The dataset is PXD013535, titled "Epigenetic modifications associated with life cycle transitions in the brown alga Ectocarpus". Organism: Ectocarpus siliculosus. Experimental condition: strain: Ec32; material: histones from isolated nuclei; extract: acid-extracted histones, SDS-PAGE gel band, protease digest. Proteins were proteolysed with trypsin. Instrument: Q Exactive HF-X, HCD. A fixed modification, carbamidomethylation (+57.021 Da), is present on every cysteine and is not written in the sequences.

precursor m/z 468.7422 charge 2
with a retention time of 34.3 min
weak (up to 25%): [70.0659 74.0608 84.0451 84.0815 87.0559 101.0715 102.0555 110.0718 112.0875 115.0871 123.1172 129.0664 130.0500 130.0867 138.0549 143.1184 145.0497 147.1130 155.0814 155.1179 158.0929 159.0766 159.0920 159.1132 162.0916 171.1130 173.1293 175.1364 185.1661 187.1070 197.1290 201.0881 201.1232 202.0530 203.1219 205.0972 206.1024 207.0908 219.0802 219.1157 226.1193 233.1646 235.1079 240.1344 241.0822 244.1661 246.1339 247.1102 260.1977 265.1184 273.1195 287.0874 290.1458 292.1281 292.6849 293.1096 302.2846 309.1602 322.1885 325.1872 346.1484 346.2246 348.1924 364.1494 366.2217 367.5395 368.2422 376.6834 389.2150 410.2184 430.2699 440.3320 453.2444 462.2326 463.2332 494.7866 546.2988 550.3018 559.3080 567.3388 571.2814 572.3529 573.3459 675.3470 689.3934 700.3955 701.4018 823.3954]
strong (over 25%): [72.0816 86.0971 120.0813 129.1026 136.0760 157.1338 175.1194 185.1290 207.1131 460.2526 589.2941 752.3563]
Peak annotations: [(72.0816, "imm. V"), (84.0451, "imm. E-H2O"), (86.0971, "imm. L/I"), (102.0555, "imm. E"), (112.0875, "imm. R-NH3"), (136.0760, "imm. Y"), (143.1184, "internal AV-CO"), (157.1338, "a(2)"), (158.0929, "y(1)-NH3"), (171.1130, "internal AV"), (175.1194, "y(1)"), (185.1290, "b(2)"), (201.0881, "internal EA"), (207.1131, "internal AY-CO"), (235.1079, "internal AY"), (273.1195, "y(2)-NH3"), (290.1458, "y(2)"), (348.1924, "b(3)"), (364.1494, "internal AYE"), (376.6834, "y(6)++"), (389.2150, "y(3)"), (460.2526, "y(4)"), (571.2814, "y(5)-H2O"), (589.2941, "y(5)"), (752.3563, "y(6)"), (823.3954, "y(7)")]
Candidate peptides:
* LAYEAVDR, 0.99
Elemental formula: C41H65N11O14 | Calculated mass: 935.4712 Da | Precursor mass error: -1.5 ppm | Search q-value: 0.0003 | From protein: Ribosomal protein L9 domain-containing protein (Esi_0044_0048, D8LNC1) | Position in protein: 81-88 | Organism: Ectocarpus siliculosus | Observed mass: 935.470 Da